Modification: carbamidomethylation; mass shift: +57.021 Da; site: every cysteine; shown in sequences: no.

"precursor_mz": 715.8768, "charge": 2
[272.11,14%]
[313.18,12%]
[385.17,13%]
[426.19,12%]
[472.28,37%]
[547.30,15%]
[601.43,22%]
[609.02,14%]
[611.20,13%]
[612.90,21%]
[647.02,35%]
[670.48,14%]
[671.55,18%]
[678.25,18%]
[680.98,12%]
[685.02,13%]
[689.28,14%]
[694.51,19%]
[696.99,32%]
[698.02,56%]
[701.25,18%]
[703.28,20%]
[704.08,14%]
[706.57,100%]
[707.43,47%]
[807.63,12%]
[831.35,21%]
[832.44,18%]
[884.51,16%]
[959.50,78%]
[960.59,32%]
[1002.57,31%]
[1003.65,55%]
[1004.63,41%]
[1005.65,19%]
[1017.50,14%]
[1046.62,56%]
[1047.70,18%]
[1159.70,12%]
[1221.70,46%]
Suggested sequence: DVGLSPAIMGAFPR
Certainty: near certain, 99%
Modified residues: none | Elemental formula: C64H103N17O18S | Theoretical neutral mass: 1429.7388 Da | Precursor error: +0.2 ppm | Cleavages seen: 6 of 13 | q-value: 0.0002 | Species: Ceratopteris richardii
Fragment assignments:
mz,ion
706.57,precursor-H2O²⁺
959.50,y9
1046.62,y10
472.28,b5
960.59,y9+i
678.25,y6
1047.70,y10+i
884.51,b9
547.30,y5
609.02,y12²⁺
272.11,b3 or y2
385.17,b4
1159.70,y11

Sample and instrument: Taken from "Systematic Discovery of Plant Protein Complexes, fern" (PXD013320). Origin (species): Ceratopteris richardii. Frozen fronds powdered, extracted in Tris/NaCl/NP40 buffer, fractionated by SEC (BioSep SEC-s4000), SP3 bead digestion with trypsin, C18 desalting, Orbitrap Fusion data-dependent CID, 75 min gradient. Sample conditions: run type: fraction series; material: frond extract; extract: native extract, size exclusion chromatography. Digestion: trypsin. Source instrument: Orbitrap Fusion. Fragments were measured at unit resolution, so match them within 0.5 m/z.